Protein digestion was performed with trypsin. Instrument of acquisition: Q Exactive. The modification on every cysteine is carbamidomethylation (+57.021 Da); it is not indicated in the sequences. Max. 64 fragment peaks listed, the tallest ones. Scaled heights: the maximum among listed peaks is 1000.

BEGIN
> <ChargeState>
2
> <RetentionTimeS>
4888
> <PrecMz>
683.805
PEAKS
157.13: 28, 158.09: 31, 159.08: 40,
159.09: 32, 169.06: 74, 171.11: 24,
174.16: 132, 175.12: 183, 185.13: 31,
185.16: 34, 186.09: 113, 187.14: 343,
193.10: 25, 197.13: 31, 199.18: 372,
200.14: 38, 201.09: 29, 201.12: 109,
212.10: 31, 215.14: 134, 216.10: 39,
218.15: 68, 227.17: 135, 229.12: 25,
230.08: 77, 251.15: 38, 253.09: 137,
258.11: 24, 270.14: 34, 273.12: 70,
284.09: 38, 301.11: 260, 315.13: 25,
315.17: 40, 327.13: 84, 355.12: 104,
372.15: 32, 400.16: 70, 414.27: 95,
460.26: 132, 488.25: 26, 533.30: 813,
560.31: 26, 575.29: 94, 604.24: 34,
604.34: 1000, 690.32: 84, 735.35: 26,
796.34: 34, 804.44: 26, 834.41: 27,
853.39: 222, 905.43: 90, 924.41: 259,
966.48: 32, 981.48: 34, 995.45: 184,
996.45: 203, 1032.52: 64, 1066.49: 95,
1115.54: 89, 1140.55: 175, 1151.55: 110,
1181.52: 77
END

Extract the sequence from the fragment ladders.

With a charge of 2+, the precursor at m/z 683.805 amounts to 1365.595 Da as a neutral molecule.

y series read C-terminus first; origin at water plus a proton (19.018):
y1 175.12: +156.10 = R
y3 460.26: +285.14 = a mass that would fit E + R, or V + W
y4 575.29: +115.03 = D
y5 690.32: +115.03 = D
y6 853.39: +163.07 = Y
y7 924.41: +71.02 = A
y8 995.45: +71.04 = A
y9 1066.49: +71.04 = A
y10 1181.52: +115.03 = D
Last y -> MH+ (whole peptide): 185.08 = a mass that would fit A + N, or G + Q

Stepping through the b ions from the N-terminus, beginning from a proton (1.007):
b2 186.09: +185.08 = a mass that would fit A + N, or G + Q
b3 301.11: +115.02 = D
b4 372.15: +71.04 = A

Putting the steps together: <185.08>DAAAYDD<285.14>R. This is not a full sequence.

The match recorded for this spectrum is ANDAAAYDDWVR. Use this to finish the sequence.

AN accounts for the 185.08 gap (calc. 185.080).
WV accounts for the 285.14 gap (calc. 285.148).
Peptide mass: 1365.595 Da (calculated).

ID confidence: 0.99
Assignments: 175.12 [y1+] | 460.26 [y3+] | 575.29 [y4+] | 690.32 [y5+] | 853.39 [y6+] | 924.41 [y7+] | 995.45 [y8+] | 1066.49 [y9+] | 1181.52 [y10+] | 186.09 [b2+] | 301.11 [b3+] | 372.15 [b4+] | 169.06 [b2-NH3+] | 284.09 [b3-NH3+] | 355.12 [b4-NH3+] | 158.09 [a2+] | 273.12 [a3+] | 258.11 [DAA internal] | 159.09 [imm W] | 996.45 [y8+ isotope]